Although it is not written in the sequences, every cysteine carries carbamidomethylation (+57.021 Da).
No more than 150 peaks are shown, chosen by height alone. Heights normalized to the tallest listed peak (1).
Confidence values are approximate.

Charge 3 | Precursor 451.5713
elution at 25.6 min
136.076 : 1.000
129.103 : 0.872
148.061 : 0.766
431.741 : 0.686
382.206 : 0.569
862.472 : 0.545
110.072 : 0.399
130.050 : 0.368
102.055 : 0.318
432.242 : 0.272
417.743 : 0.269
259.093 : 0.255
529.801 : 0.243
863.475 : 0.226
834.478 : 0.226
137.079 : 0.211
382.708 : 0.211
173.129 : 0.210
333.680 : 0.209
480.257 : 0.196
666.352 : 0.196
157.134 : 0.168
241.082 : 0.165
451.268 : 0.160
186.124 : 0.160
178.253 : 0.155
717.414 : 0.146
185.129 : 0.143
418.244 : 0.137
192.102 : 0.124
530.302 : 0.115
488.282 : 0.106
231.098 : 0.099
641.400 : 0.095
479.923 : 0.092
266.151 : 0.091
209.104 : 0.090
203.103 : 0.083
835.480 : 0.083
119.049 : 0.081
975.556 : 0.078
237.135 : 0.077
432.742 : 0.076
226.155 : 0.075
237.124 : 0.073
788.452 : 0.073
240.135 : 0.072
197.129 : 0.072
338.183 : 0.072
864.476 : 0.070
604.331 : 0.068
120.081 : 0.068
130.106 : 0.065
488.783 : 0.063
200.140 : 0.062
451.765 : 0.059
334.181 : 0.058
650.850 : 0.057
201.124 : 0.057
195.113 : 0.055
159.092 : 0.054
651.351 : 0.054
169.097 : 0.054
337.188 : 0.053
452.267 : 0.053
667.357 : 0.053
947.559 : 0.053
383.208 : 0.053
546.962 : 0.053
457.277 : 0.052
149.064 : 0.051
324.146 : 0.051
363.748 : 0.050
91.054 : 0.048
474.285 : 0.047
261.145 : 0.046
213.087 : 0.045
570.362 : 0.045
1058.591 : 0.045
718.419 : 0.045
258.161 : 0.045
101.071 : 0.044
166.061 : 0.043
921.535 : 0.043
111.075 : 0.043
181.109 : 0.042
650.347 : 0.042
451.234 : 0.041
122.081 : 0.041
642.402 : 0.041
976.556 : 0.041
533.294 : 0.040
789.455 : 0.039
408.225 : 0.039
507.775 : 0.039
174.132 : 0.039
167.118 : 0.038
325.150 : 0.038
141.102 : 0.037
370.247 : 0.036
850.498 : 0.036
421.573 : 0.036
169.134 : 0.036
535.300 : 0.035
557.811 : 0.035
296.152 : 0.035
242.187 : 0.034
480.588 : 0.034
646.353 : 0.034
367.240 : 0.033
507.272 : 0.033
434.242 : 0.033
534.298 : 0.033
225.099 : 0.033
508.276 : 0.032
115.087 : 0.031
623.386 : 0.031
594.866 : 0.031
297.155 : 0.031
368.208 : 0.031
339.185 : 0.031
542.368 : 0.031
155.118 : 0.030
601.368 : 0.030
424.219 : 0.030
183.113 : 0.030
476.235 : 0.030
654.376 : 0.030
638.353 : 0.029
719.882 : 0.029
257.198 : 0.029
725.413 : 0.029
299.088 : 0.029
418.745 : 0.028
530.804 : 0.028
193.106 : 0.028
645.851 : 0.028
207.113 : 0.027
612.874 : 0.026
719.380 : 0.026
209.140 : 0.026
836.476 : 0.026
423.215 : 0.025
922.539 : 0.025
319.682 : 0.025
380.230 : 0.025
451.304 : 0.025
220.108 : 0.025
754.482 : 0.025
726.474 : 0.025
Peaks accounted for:
148.061  y(1)+ +E
209.104  b(2)+ +HA
666.352  b(6)+
333.680  b(6)++
382.206  b(7)++ +P
862.472  b(8)+ +V
431.741  b(8)++
975.556  b(9)+ +I
488.282  b(9)++
130.050  y(1)-H2O+
259.093  y(2)-H2O+
1058.591  b(10)-H2O+
529.801  b(10)-H2O++
181.109  a(2)+
638.353  a(6)+
834.478  a(8)+
947.559  a(9)+
102.055  immonium E
110.072  immonium H
111.075  immonium H 13C
149.064  y(1)+ 13C
334.181  b(6)++ 13C
382.708  b(7)++ 13C
383.208  b(7)++ 13C2
432.242  b(8)++ 13C
432.742  b(8)++ 13C2
488.783  b(9)++ 13C
530.302  b(10)-H2O++ 13C
530.804  b(10)-H2O++ 13C2
667.357  b(6)+ 13C
835.480  a(8)+ 13C
836.476  a(8)+ 13C2
863.475  b(8)+ 13C
864.476  b(8)+ 13C2
976.556  b(9)+ 13C
Leading candidate: HAVRMAPVITEE
How sure: near certain
Modified residues: none
Chemical formula: C58H97N17O18S
Calculated mass: 1351.6918 Da
Precursor error: +0.2 ppm
Matched intensity: 44%
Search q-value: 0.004
Protein match: U3 small nucleolar ribonucleoprotein protein MPP10 (MPHOSPH10, O00566)
Species: Homo sapiens
Observed mass: 1351.692 Da

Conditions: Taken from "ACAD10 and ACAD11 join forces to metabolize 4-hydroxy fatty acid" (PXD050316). Sampled organism(s): Homo sapiens. Recorded for this sample: material: cell lysate affinity pull-down; extract: anti-HA pull-down. Proteins were subjected to digestion with Glu-C. Mass spectrometer: Orbitrap Fusion Lumos. Fragmentation method: HCD.